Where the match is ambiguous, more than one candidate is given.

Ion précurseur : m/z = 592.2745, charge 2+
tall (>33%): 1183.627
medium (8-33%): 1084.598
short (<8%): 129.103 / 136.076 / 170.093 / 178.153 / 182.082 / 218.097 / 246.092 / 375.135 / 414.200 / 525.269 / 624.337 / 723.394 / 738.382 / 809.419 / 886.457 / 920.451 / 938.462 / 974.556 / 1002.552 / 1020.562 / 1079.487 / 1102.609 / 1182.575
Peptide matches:
1. NMEANVKSQY (99%)
Molecular formula: C49H78N14O18S
Theoretical neutral mass: 1182.5339 Da
Cleavages seen: 6 of 9
Protein: Cyclin-T1 (CCNT1, O60563)
Protein positions: 409-418
Taxon: Homo sapiens
Observed mass: 1182.534 Da
Residues whose order the peaks leave open: N1-M2, K7-Q9
Assignments:
| m/z | ion |
|---|---|
| 136.076 | imm(Y) |
| 182.082 | y1 |
| 218.097 | a2 |
| 246.092 | b2 |
| 375.135 | b3 |
| 525.269 | y4 |
| 624.337 | y5 |
| 738.382 | y6 |
| 809.419 | y7 |
| 920.451 | y8-H2O |
| 938.462 | y8 |

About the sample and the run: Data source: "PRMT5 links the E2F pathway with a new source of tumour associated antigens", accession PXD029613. Sample: Homo sapiens. Sample conditions: strain: HCT116; material: colon cancer cells. The peptides were analyzed without enzymatic digestion. Mass spectrometer: Orbitrap Fusion Lumos.